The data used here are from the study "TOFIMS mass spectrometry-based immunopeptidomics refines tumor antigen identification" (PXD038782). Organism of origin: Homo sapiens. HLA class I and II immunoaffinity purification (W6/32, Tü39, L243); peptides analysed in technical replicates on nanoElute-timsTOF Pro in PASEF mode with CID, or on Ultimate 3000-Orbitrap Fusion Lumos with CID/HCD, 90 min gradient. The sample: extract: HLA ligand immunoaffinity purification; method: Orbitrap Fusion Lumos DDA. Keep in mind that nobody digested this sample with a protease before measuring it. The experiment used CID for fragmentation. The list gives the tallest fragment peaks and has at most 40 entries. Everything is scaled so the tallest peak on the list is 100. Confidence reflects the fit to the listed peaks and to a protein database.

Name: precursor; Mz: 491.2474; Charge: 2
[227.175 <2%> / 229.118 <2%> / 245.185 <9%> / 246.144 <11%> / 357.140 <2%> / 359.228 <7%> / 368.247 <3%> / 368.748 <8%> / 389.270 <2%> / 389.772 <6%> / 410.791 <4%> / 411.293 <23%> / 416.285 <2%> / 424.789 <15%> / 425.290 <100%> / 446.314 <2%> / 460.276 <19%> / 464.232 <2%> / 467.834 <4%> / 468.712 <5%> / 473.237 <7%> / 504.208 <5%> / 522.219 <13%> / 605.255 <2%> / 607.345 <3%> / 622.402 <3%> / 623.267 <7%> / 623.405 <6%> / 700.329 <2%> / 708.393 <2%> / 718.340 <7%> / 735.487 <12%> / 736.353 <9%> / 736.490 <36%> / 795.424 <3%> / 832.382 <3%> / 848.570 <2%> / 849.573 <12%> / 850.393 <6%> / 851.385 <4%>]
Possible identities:
* DASTFTINI, probability 99%
Modifications: none | Formula: C43H68N10O16 | Calculated monoisotopic mass: 980.4815 Da | Matched intensity: 27% | Cleavages seen: 7 of 8 | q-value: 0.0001
Explained peaks:
[227.175 <2%> "unassigned" / 229.118 <2%> "y2-NH3" / 245.185 <9%> "unassigned" / 246.144 <11%> "y2" / 357.140 <2%> "b4-H2O" / 359.228 <7%> "y3" / 368.247 <3%> "unassigned" / 368.748 <8%> "unassigned" / 389.270 <2%> "unassigned" / 389.772 <6%> "unassigned" / 410.791 <4%> "unassigned" / 411.293 <23%> "unassigned" / 416.285 <2%> "unassigned" / 424.789 <15%> "unassigned" / 425.290 <100%> "unassigned" / 446.314 <2%> "unassigned" / 460.276 <19%> "y4" / 464.232 <2%> "unassigned" / 467.834 <4%> "unassigned" / 468.712 <5%> "unassigned" / 473.237 <7%> "unassigned" / 504.208 <5%> "b5-H2O" / 522.219 <13%> "b5" / 605.255 <2%> "b6-H2O" / 607.345 <3%> "y5" / 622.402 <3%> "unassigned" / 623.267 <7%> "b6" / 623.405 <6%> "unassigned" / 700.329 <2%> "unassigned" / 708.393 <2%> "y6" / 718.340 <7%> "b7-H2O" / 735.487 <12%> "unassigned" / 736.353 <9%> "b7" / 736.490 <36%> "unassigned" / 795.424 <3%> "y7" / 832.382 <3%> "b8-H2O" / 848.570 <2%> "unassigned" / 849.573 <12%> "unassigned" / 850.393 <6%> "b8" / 851.385 <4%> "unassigned"]